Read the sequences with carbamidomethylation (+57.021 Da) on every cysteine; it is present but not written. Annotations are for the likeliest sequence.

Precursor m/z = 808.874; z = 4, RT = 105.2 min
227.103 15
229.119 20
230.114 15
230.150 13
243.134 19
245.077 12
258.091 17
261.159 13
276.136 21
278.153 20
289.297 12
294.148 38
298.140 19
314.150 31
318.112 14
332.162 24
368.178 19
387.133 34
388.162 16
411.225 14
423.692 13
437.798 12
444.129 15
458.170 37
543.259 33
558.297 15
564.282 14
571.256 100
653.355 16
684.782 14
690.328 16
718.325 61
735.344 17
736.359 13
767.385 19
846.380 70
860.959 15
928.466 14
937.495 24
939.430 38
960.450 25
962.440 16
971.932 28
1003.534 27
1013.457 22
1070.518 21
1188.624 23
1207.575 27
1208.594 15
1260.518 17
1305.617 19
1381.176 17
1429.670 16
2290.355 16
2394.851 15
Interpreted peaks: none made
Call: unassigned

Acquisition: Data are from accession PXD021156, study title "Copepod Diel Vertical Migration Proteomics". The sample: organism: Pleuromamma xiphias; material: whole body (single copepod); setting: open ocean, subtropical Atlantic, plankton tow. The sample was digested using trypsin. Note that the data were acquired on Q Exactive with HCD fragmentation.